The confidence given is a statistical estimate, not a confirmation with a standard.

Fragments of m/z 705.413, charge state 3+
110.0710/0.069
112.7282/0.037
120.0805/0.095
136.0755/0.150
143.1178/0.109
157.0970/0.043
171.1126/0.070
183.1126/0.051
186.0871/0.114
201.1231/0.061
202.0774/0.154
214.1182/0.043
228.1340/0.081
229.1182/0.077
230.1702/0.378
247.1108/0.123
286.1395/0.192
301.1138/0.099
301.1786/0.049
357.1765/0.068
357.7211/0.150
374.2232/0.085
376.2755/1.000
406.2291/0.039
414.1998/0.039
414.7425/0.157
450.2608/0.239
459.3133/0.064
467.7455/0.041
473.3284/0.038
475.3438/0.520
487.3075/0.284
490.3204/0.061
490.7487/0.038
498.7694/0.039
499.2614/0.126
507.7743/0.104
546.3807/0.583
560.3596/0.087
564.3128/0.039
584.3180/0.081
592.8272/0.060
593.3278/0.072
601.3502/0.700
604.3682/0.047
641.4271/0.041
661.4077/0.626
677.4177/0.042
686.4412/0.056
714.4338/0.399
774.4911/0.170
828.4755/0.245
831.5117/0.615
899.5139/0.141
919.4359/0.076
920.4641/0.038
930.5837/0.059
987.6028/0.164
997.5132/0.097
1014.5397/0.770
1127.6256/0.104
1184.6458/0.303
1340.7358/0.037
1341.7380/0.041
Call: [+229.1629]-SGINLNADLGVGLDAVK[+229.1629] - 0.99
Modifications: a TMT 6/10/11-plex tag on the N-terminus and a TMT 6/10/11-plex tag on K17 | Monoisotopic mass: 2113.2149 Da | Intensity explained: 79% | Backbone bonds with an ion: 15 of 16 | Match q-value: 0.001 | Residues the ladder does not order: S1-G2
Annotation:
- 376.2755: y1 +K[+229.1629]
- 475.3438: y2 +V
- 546.3807: y3 +A
- 661.4077: y4 +D
- 774.4911: y5 +L
- 831.5117: y6 +G
- 930.5837: y7 +V
- 987.6028: y8 +G
- 374.2232: b2 +[+229.1629]-SG
- 487.3075: b3 +I
- 601.3502: b4 +N
- 714.4338: b5 +L
- 828.4755: b6 +N
- 899.5139: b7 +A
- 1014.5397: b8 +D
- 1127.6256: b9 +L
- 1184.6458: b10 +G
- 1340.7358: b12 +VG
- 584.3180: b4-NH3
- 997.5132: b8-NH3
- 459.3133: a3
- 686.4412: a5
- 143.1178: int(GI-CO)
- 157.0970: int(GV)
- 171.1126: int(GI)
- 186.0871: int(NA)
- 201.1231: int(DL-CO)
- 214.1182: int(GVG)
- 228.1340: int(IN)
- 229.1182: int(DL)
- 286.1395: int(DLG)
- 301.1138: int(NAD)
- 357.1765: int(ADLG)
- 414.1998: int(LNAD)
- 230.1702: whole tag
- 1341.7380: b12 isotope

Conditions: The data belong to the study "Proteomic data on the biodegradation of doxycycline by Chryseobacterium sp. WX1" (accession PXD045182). The origin of the sample is Chryseobacterium sp. P567. Sample details: strain: WX1; material: cells; time: 24 h; medium: doxycycline degradation medium. Proteins were proteolysed with trypsin. The mass spectrometer used was Orbitrap Exploris 480, with HCD as the fragmentation method.